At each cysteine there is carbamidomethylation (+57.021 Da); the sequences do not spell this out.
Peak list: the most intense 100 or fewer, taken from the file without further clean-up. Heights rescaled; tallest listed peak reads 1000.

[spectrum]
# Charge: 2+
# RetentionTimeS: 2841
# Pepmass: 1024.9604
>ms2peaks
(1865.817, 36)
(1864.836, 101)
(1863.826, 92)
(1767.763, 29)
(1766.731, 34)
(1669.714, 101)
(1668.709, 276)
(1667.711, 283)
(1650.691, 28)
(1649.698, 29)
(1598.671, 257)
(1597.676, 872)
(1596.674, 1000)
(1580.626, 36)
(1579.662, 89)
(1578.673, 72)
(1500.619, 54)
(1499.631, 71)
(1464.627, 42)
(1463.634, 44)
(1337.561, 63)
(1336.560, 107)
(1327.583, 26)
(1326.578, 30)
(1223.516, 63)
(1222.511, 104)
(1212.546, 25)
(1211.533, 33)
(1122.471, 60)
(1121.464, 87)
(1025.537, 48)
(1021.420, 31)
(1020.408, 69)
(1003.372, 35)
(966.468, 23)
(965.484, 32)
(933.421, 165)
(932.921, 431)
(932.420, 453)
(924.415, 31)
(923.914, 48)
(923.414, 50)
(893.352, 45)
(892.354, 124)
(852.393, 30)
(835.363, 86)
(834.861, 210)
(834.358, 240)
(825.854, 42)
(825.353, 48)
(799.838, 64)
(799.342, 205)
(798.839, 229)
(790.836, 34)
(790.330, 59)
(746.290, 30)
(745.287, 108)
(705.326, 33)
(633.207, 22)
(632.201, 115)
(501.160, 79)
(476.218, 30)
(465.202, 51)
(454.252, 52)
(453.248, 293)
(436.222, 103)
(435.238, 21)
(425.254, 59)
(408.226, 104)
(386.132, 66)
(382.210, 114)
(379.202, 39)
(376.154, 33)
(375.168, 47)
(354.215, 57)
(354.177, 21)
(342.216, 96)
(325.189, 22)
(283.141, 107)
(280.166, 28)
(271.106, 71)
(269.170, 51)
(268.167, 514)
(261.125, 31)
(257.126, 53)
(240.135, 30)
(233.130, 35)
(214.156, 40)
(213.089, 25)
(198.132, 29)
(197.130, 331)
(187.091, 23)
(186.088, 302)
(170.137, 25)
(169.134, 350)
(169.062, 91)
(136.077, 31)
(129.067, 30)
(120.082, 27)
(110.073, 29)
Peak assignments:
ion	m/z
y_13	1596.67
y_13 iso1	1597.68
internal PVA	268.17
y_16 2+	932.42
y_16 2+ iso1	932.92
internal PV-CO	169.13
internal PV	197.13
b_2	186.09
b_5	453.25
y_14	1667.71
y_14 iso1	1668.71
y_13 iso2	1598.67
y_14 2+	834.36
y_13 2+	798.84
y_14 2+ iso1	834.86
y_13 2+ iso1	799.34
y_16 2+ iso2	933.42
y_7	892.35
y_5	632.20
b_4	382.21
y_6	745.29
b_3	283.14
y_11	1336.56
y_10	1222.51
b_5-NH3	436.22
y_14 iso2	1669.71
y_16 iso1	1864.84
y_16	1863.83
b_2-NH3	169.06
y_9	1121.46
y_14 2+ iso2	835.36
y_4	501.16
y_13-H2O	1578.67
y_12	1499.63
y_2	271.11
y_8	1020.41
y_3	386.13
y_13 2+ iso2	799.84
y_10 iso1	1223.52
y_11 iso1	1337.56
y_9 iso1	1122.47
y_13-NH3 2+	790.33
a_5	425.25
a_4	354.22
b_5 iso1	454.25
internal PVA iso1	269.17
y_16-H2O 2+	923.41
y_14-H2O 2+	825.35
y_16-H2O 2+ iso1	923.91
internal PYN	375.17
y_7 iso1	893.35
y_14-H2O 2+ iso1	825.85
internal PY-CO	233.13
y_13-NH3 2+ iso1	790.84
internal PYNTTQ	705.33
internal PY	261.13
y_8 iso1	1021.42
y_16-H2O 2+ iso2	924.42
Y immonium	136.08
internal PYNT	476.22
y_6 iso1	746.29
internal PV iso1	198.13
H immonium	110.07
y_14-H2O	1649.70
y_14-H2O iso1	1650.69
F immonium	120.08
internal PV-CO iso1	170.14
b_2 iso1	187.09
internal QPV	325.19
y_5 iso1	633.21
b_5-H2O	435.24
Best candidate: GQPVAPYNTTQFLMDDHD
Chance of being right: 0.99
Molecular formula: C89H129N23O31S
Calculated mass: 2047.8946 Da
Error: +5.7 ppm
Source protein: Protein HEXIM1 (HEXIM1, O94992)
Residues: 197-214
Organism: Homo sapiens
Precursor neutral mass: 2047.906 Da

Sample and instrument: This one is from Homo sapiens. MS/MS fragmentation: HCD.